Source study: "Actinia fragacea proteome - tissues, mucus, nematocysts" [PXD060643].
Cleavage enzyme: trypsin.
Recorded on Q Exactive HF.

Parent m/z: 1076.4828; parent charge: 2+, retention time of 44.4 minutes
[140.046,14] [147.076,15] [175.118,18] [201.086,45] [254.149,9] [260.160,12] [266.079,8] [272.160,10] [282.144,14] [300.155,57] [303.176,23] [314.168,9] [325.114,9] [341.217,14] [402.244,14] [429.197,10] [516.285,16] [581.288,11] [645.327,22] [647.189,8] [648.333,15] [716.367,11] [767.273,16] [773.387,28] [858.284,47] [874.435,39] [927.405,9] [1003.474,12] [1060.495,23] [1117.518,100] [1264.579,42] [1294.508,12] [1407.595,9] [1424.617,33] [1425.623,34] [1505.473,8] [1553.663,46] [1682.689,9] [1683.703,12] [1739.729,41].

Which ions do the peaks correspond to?
y1 +R 175.118
y2 +Q 303.176
y3 +V 402.244
y4 +N 516.285
y5 +E 645.327
y6 +A 716.367
y7 +G 773.387
y8 +T 874.435
y9 +E 1003.474
y10 +G 1060.495
y11 +G 1117.518
y12 +F 1264.579
y13 +C(cam) 1424.617
y14 +E 1553.663
y15 +E 1682.689
y16 +G 1739.729
b2 +EA 201.086
b3 +V 300.155
y13-NH3 1407.595
b3-H2O 282.144
b6-H2O 581.288
a3 272.160
int AVLG 341.217
int LGEE 429.197
y13 13C 1425.623
y15 13C 1683.703

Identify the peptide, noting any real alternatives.
EAVLGEEC(cam)FGGETGAENVQR - 99%

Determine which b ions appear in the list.
b2 and b3.

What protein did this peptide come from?
Myophilin-like (LOC116290245, A0A6P8HDH6, Actinia tenebrosa), residues 35 to 54.

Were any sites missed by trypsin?
No site was missed.

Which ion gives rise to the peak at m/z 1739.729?
m/z 1739.729 = y16; the last 16 residues (GEECFGGETGAENVQR), charge 1+.